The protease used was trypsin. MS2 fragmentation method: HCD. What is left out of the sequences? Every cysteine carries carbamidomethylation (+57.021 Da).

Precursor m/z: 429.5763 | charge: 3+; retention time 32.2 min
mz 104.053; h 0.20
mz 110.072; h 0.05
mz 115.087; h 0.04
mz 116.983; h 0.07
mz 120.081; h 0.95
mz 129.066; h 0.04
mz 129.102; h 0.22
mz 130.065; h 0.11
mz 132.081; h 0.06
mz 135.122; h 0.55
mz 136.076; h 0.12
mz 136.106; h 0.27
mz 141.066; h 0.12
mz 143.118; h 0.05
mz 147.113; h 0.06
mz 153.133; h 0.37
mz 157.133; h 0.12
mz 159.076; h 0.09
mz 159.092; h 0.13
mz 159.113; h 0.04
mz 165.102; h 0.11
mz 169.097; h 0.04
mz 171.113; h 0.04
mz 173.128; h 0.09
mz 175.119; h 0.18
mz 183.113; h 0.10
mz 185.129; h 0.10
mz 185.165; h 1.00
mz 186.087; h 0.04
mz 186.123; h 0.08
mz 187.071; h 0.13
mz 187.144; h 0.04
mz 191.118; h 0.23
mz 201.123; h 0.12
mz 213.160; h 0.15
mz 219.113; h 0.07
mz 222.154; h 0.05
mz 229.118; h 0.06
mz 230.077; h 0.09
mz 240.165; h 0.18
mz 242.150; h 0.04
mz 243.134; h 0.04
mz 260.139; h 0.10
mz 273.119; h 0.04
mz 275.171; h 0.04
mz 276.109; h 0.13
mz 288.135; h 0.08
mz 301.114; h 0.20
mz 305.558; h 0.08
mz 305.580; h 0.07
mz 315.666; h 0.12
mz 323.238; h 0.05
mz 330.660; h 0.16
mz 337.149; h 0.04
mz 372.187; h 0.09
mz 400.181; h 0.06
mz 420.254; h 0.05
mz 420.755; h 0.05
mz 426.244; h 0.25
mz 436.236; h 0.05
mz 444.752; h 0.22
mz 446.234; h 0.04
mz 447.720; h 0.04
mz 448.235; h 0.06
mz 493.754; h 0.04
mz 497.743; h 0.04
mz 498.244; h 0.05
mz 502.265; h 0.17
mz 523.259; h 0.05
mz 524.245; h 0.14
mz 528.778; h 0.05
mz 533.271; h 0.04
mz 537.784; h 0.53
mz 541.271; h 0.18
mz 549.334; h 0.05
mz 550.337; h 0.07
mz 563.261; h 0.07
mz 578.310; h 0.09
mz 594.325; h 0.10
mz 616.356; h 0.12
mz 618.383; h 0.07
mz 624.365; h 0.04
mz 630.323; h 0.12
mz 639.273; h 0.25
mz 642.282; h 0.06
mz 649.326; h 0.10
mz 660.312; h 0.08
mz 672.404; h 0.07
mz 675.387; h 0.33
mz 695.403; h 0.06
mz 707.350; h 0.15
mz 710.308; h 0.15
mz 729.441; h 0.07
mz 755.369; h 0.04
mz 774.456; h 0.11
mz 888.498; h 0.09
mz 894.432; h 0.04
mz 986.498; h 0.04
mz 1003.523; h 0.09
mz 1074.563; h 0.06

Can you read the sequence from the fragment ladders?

Converting the precursor at m/z 429.5763 (3+) to neutral mass gives 1285.707 Da.

y ladder, read from the C-terminal end, beginning with water plus a proton (19.018):
y1 153.133: +134.115 = K(+6.02)
y2 240.165: +87.032 = S
y3 426.244: +186.079 = W
y4 541.271: +115.027 = D
y5 675.387: +134.116 = K(+6.02)
y6 774.456: +99.069 = V
y7 888.498: +114.042 = N
y8 1003.523: +115.025 = D
y9 1074.563: +71.040 = A
Final y -> MH+: 212.15 = a gap that fits L/I + V (order open)

These singly charged ions give only part of the sequence: [212.15]ADNVK[Label:13C(6)]DWSK[Label:13C(6)].

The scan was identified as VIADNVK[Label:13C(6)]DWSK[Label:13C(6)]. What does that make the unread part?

Gap 212.15 -> VI (212.152)
The peptide's calculated mass is 1285.707 Da.

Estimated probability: 99%
Annotation: y1 (153.133), y2 (240.165), y3 (426.244), y4 (541.271), y5 (675.387), y6 (774.456), y7 (888.498), y7²⁺ (444.752), y8 (1003.523), y8²⁺ (502.265), y9 (1074.563), y9²⁺ (537.784), y10²⁺ (594.325), b2 (213.160), y1-H2O (135.122), y1-NH3 (136.106), y2-H2O (222.154), y4-H2O (523.259), y4-NH3 (524.245), y7-NH3²⁺ (436.236), y8-NH3 (986.498), y8-NH3²⁺ (493.754), y9-H2O²⁺ (528.778), a2 (185.165), int. ADN (301.114), int. ADNV (400.181), immonium W (159.092)